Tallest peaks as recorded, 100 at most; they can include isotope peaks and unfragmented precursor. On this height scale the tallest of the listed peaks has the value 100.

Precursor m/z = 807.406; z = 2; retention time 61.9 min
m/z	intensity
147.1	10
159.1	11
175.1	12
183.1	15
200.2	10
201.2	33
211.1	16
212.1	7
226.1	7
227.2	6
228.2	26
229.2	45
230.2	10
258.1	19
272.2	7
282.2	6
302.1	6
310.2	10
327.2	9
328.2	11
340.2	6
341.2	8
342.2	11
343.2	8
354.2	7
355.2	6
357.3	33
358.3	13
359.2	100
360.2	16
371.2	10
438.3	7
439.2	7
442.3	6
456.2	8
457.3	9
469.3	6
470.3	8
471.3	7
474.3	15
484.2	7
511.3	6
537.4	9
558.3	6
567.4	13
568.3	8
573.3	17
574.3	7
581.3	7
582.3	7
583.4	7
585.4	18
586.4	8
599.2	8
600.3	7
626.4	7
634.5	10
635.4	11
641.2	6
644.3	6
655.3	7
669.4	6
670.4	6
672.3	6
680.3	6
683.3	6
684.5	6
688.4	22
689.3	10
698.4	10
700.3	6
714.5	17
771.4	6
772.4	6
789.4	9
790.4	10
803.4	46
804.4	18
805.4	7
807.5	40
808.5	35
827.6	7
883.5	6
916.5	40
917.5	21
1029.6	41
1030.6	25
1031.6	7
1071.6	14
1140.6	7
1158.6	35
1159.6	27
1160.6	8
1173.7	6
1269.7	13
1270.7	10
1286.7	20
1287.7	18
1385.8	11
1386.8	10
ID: EVVQELLDDVDPSR (confidence 0.99)
Modifications: none; Formula: C68H112N18O27; Matched intensity: 53%; Protein: Cytochrome C oxidase subunit IV (PMID:12467979) (trCOIV, Q4GYG7); Protein positions: 275-288; Observed mass: 1612.797 Da; Residues whose order the peaks leave open: E1-V2, P12-S13
Peaks accounted for:
- y1, 175.1
- a2, 201.2
- b2-H2O, 211.1
- b2, 229.2
- b3-H2O, 310.2
- b3, 328.2
- y3-H2O, 341.2
- y3-NH3, 342.2
- y3, 359.2
- y3 isotope, 360.2
- b4-H2O, 438.3
- b4, 456.2
- y4-NH3, 457.3
- y4, 474.3
- b5-H2O, 567.4
- y5, 573.3
- y5 isotope, 574.3
- b5, 585.4
- b5 isotope, 586.4
- y6, 688.4
- y6 isotope, 689.3
- b6, 698.4
- y7, 803.4
- y7 isotope, 804.4
- y8, 916.5
- y8 isotope, 917.5
- y9, 1029.6
- y9 isotope, 1030.6
- y10, 1158.6
- y10 isotope, 1159.6
- y11, 1286.7
- y11 isotope, 1287.7
- y12, 1385.8
- y12 isotope, 1386.8

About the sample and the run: Origin (species): Trypanosoma brucei. Recorded for this sample: strain: procyclic form 29-13; material: mitochondrial extract; extract: streptavidin pulldown of biotinylated proteins; genotype: RESC6-TurboID, RESC14 RNAi. Digestion of the proteins employed trypsin. Mass spectrometer: Orbitrap Fusion Lumos. Fragmentation method: HCD. MS2 resolution: low (0.5 m/z tolerance).